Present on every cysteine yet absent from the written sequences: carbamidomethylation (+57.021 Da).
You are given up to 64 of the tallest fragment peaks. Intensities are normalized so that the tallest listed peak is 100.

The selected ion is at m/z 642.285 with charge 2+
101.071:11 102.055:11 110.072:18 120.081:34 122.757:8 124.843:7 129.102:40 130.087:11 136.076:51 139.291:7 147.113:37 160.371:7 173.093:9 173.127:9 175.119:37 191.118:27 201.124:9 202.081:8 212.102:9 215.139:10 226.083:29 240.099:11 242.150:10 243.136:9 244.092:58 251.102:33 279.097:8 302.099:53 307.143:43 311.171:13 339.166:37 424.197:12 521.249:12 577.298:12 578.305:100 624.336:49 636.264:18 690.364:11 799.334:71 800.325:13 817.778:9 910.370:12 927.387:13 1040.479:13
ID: ENLQYDDVCK
ID confidence: 99%
Mods: only the fixed ones; Calculated monoisotopic mass: 1282.5500 Da; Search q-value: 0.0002; Measured neutral mass: 1282.555 Da; Order taken from the database: E1-N2, D7-V8
Explained peaks:
- 147.113: y1
- 307.143: y2
- 521.249: y4
- 636.264: y5
- 799.334: y6
- 927.387: y7
- 1040.479: y8
- 244.092: b2
- 129.102: y1-H2O
- 130.087: y1-NH3
- 910.370: y7-NH3
- 226.083: b2-H2O
- 339.166: b3-H2O
- 102.055: a1
- 242.150: LQ internal
- 251.102: YD-CO internal
- 279.097: YD internal
- 101.071: imm. Q
- 136.076: imm. Y

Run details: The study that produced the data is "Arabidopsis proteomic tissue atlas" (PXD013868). The origin of the sample is Arabidopsis thaliana. Sample conditions: strain: Columbia-0; genotype: wild type. The protein sample was treated with trypsin for digestion. These are HCD spectra acquired on Q Exactive HF.